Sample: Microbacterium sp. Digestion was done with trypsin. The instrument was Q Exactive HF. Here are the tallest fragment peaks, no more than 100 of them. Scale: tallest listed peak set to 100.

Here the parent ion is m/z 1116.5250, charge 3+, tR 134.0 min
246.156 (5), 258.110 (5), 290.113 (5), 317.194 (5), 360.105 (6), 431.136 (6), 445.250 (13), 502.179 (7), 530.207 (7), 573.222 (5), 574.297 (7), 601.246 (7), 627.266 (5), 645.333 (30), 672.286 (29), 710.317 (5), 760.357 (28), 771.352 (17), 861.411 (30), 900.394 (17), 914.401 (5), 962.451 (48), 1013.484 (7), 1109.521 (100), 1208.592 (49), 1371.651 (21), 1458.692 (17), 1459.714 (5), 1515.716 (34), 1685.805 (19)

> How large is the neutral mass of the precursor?
Multiplying (m/z − 1.00728) by 3 gives a neutral mass of 3346.553 Da.

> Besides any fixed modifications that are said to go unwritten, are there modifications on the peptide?
No, none.

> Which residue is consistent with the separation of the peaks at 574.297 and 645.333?
The match is alanine (A): gap 71.036, residue mass 71.037.

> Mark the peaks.
* 246.156 = y2
* 258.110 = EQ internal
* 317.194 = y3
* 360.105 = DED internal
* 445.250 = y4
* 530.207 = b5
* 574.297 = y5
* 601.246 = b6
* 645.333 = y6
* 672.286 = b7
* 760.357 = y7
* 771.352 = b8
* 861.411 = y8
* 900.394 = b9
* 962.451 = y9
* 1013.484 = b10
* 1109.521 = y10
* 1208.592 = y11
* 1371.651 = y12
* 1458.692 = y13
* 1515.716 = y14
* 1685.805 = y16

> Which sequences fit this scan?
{"VADEDAAVELANDTTFGLGSYVFTTDAEQAAR": "firm"}

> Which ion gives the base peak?
The identity of the m/z 1109.521 peak is y10: the last 10 residues (FTTDAEQAAR), charge 1+.

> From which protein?
Succinate-semialdehyde dehydrogenase (MLI01_04300, A0A4Y4B152, Microbacterium maritypicum), residues 370 to 401; number of other genes with the same peptide: 2.

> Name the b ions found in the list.
b5, b6, b7, b8, b9 and b10.